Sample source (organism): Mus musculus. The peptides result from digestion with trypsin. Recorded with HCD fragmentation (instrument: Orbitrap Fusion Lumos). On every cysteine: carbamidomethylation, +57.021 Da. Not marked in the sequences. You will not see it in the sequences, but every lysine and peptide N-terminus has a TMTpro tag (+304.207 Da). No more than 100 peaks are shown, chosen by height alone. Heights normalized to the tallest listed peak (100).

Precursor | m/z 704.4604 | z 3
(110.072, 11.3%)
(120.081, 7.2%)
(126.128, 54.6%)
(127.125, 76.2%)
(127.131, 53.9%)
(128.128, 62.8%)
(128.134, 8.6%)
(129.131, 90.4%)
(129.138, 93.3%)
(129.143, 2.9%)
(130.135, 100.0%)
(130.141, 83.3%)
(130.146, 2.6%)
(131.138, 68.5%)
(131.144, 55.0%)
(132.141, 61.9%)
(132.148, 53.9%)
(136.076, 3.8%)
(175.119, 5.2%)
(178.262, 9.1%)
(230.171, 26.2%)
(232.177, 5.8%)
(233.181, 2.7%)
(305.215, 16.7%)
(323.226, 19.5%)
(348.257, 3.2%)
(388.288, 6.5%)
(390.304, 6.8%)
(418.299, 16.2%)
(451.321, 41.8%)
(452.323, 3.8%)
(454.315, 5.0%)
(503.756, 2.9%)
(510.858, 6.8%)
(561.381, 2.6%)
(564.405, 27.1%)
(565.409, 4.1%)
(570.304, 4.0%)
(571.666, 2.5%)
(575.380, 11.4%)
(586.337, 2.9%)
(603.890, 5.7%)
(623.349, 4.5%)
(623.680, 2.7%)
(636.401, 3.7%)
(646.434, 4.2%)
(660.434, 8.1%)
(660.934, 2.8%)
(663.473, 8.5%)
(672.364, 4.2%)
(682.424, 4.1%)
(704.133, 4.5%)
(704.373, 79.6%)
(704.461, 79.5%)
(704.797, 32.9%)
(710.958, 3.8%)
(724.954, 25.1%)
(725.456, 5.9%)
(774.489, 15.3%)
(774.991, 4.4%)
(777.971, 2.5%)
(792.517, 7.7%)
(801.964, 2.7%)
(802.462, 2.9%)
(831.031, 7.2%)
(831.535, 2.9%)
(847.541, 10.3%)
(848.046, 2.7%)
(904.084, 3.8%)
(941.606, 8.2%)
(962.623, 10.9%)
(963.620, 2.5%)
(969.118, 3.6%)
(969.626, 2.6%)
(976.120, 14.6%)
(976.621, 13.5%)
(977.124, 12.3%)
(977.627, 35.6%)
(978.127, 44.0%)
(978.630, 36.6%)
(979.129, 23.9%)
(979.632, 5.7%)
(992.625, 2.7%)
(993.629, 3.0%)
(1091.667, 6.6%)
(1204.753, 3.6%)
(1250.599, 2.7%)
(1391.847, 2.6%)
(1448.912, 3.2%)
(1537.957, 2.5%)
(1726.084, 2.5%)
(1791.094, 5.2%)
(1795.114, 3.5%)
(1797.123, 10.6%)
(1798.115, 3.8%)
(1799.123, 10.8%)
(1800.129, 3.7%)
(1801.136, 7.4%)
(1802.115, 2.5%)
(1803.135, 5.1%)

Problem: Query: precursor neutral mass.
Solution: Mass (neutral) 2110.359 Da, computed as (m/z − 1.00728) × 3.

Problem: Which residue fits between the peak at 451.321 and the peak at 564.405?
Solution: The peaks are 113.084 apart, matching leucine or isoleucine (L/I) with residue mass 113.084.

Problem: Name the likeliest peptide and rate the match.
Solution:
1. IGKIEGLEVLK (0.99)

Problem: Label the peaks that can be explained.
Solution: 130.135 reporter, 129.138 reporter, 129.131 reporter, 130.141 reporter, 704.461 parent^3+, 127.125 reporter, 131.138 reporter, 128.128 reporter, 132.141 reporter, 131.144 reporter, 126.128 reporter, 127.131 reporter, 132.148 reporter, 451.321 y1, 704.797 parent^3+ isotope, 564.405 y2, 724.954 b8^2+, 305.215 cleaved tag, 418.299 b1, 774.489 b9^2+, 575.380 b5^2+, 962.623 y6, 847.541 y10^2+, 128.134 reporter, 663.473 y3, 660.434 b7^2+, 792.517 y4, 831.031 b10^2+, 390.304 a1, 510.858 b4^2+, 1091.667 y7, 725.456 b8^2+ isotope, 603.890 b6^2+, 454.315 b3^2+, 774.991 b9^2+ isotope, 565.409 y2 isotope, 452.323 y1 isotope, 1204.753 y8, 1448.912 b8, 129.143 reporter, 831.535 b10^2+ isotope, 660.934 b7^2+ isotope, 848.046 y10^2+ isotope, 130.146 reporter, 963.620 y6 isotope

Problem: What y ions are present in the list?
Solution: y1, y2, y3, y4, y6, y7, y8 and y10.

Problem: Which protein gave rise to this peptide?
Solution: Protein phosphatase 1 regulatory subunit 7 (Ppp1r7, Q3UM45), residues 89 to 99.

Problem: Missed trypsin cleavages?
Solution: The sequence shows 1: after K3.

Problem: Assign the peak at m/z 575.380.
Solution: m/z 575.380 = b5^2+; the first 5 residues (IGKIE), charge 2+.